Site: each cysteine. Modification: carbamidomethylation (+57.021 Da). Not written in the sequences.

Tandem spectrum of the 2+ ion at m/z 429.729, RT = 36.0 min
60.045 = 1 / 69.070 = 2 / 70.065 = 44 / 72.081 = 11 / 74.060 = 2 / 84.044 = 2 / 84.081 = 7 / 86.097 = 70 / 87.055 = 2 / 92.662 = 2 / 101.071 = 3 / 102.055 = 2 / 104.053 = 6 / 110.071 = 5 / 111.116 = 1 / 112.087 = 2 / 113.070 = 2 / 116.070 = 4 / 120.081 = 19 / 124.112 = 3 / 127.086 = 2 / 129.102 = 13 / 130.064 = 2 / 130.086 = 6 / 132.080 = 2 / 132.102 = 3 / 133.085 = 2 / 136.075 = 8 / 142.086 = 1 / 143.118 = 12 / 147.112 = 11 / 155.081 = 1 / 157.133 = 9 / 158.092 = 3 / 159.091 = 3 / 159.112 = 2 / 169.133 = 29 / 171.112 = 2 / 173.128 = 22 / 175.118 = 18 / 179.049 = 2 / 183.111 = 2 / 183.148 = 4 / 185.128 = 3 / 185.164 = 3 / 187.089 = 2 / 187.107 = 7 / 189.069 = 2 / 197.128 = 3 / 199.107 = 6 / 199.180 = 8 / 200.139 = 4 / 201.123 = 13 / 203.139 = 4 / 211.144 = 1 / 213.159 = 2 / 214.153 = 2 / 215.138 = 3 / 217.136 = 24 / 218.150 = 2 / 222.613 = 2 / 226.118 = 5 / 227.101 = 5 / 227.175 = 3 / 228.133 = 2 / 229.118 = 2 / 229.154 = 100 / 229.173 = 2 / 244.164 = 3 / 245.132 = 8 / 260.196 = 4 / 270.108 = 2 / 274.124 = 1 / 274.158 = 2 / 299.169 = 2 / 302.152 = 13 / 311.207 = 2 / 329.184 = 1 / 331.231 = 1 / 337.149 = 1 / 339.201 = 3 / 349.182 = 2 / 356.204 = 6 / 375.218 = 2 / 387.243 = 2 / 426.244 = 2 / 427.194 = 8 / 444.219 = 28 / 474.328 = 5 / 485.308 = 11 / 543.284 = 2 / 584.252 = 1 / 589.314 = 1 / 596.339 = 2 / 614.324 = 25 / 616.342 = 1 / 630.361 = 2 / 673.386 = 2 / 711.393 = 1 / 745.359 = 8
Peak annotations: y1 +R 175.118; y4 +PGD 444.219; y4²⁺ 222.613; y6 +GI 614.324; y7 +M 745.359; b2 +LM 245.132; b3 +G 302.152; y1-NH3 158.092; y4-NH3 427.194; a2 217.136; a3 274.158; internal PGD 270.108; imm. P 70.065; imm. L/I 86.097; imm. M 104.053; imm. R-NH3 112.087
Sequence: LMGIPGDR
ID confidence: 95%
Mods: none
Molecular formula: C36H63N11O11S
Explained intensity: 37%
Bonds covered: 5 of 7
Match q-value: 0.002
Protein's organism: Homo sapiens
Cleavage: one end was not made by the enzyme

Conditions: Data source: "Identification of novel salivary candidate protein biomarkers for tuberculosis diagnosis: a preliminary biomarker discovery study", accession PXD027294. Species sampled: Homo sapiens. Saliva from people presenting with symptoms suggestive of tuberculosis was profiled by label-free shotgun proteomics to find candidate diagnostic protein biomarkers. Eleven confirmed TB cases were age-matched with eleven patients with other respiratory diseases, and pooled TB and non-TB samples were also run. The sample: material: saliva. Digestion was done with trypsin. MS2 spectra: HCD, acquired on Q Exactive.